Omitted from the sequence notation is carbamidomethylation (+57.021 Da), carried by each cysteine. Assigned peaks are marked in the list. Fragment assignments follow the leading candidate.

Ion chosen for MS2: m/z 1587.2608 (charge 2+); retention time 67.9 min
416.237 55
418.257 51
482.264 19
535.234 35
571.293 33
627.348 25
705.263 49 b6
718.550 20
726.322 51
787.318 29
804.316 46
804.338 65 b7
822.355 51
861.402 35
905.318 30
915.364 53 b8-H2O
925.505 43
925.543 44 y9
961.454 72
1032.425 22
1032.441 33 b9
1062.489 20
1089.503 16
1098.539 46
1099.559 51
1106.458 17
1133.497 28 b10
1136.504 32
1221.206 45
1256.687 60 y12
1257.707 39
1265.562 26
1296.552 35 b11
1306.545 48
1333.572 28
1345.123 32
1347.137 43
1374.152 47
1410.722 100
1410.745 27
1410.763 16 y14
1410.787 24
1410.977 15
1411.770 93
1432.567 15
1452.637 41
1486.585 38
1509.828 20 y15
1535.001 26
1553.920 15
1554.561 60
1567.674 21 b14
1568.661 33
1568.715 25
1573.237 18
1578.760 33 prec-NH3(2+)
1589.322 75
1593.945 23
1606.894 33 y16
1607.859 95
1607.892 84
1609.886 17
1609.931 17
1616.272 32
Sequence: EEGPYEVEVTYDGVPVPGSPFPLEAVAPTK
Chance of being right: 0.85
Theoretical neutral mass: 3172.5492 Da
Precursor mass error: -13.3 ppm
Share of listed intensity explained: 20%
Cleavages seen: 10 of 29
From protein: Filamin-A (FLNA, P21333)
Residues: 1037-1066
Taxon: Homo sapiens
Measured neutral mass: 3172.507 Da
Residues the ladder does not order: E1-E6, E8-V9, D12-V14, P17-G18, S19-F21, P22-K30

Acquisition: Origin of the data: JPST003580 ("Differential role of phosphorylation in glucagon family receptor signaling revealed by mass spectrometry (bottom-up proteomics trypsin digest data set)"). Sample species: Homo sapiens. Sample details: strain: FreeStyle 293-F; material: cells; treatment: GIP (1-42); dose: 1 µM; time: 10 min. Peptides were produced with trypsin as the protease.